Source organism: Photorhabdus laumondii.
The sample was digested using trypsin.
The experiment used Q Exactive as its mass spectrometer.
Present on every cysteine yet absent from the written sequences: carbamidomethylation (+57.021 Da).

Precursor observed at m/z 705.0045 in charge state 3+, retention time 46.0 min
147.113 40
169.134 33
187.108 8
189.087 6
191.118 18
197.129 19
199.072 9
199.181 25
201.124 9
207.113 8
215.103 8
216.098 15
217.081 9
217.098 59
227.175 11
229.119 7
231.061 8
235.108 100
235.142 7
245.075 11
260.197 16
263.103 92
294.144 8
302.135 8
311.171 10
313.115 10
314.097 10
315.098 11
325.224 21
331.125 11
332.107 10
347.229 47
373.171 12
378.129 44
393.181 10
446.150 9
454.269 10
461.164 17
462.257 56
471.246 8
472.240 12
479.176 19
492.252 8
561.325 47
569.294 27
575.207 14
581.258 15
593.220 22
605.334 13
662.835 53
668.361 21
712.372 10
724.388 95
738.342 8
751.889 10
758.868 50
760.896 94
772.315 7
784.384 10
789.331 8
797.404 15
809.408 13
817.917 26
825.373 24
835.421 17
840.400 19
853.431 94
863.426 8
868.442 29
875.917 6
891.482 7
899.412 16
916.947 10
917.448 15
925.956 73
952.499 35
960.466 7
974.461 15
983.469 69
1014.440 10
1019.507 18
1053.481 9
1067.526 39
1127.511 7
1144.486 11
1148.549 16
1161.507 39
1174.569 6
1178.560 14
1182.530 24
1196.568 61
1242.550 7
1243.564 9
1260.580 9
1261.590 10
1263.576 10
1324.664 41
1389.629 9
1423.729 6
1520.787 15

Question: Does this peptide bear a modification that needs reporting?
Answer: Negative.

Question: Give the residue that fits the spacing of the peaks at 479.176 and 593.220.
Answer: Observed difference: 114.044. Matching residue: asparagine (N). Residue mass: 114.043.

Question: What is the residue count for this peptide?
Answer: The peptide has 18 residues.

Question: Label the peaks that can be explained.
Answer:
y1 +K 147.113
y2 +I 260.197
y3 +S 347.229
y4 +D 462.257
y5 +V 561.325
y6 +Y 724.388
y7 +E 853.431
y8 +V 952.499
y9 +D 1067.526
y10 +E 1196.568
y11 +K 1324.664
y11^2 662.835
y12 +V 1423.729
y12^2 712.372
y13 +P 1520.787
y13^2 760.896
y14^2 +N 817.917
y15^2 +T 868.442
y16^2 +D 925.956
y17^2 +D 983.469
b2 +FD 263.103
b3 +D 378.129
b4 +T 479.176
b5 +N 593.220
b10 1161.507
b10^2 581.258
b11 +V 1260.580
b12 +E 1389.629
y7-18 835.421
y10-18 1178.560
y13-18^2 751.889
y14-17^2 809.408
y16-18^2 916.947
y17-18^2 974.461
b4-18 461.164
b5-18 575.207
b7-17 772.315
b10-17 1144.486
a2 235.108
int. PV-28 169.134
int. DV-28 187.108
int. DT-28 189.087
int. PV 197.129
int. DT-18 199.072
int. SI 201.124
int. DV 215.103
int. TN 216.098
int. DT 217.081
int. VE 229.119
int. DD 231.061
int. ED 245.075
int. VDS 302.135
int. NPV 311.171
int. DTN-18 313.115
int. DDT-18 314.097
int. PVK 325.224
int. DTN 331.125
int. DDT 332.107
int. KED 373.171
int. DDTN 446.150
int. PVKE 454.269
int. VKED 472.240
int. PVKED 569.294
int. PVKEDV 668.361
y16-18^2 M+1 917.448
b11 M+1 1261.590

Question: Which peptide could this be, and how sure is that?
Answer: FDDTNPVKEDVEYVDSIK, 99%

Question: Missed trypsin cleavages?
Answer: It contains 1, located after K8.

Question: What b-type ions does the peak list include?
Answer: b2, b3, b4, b5, b10, b11 and b12.

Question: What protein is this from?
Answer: Glutamine--tRNA ligase (glnS, Q7N743), residues 66 to 83.

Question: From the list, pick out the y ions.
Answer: y1, y2, y3, y4, y5, y6, y7, y8, y9, y10, y11, y12, y13, y14, y15, y16 and y17.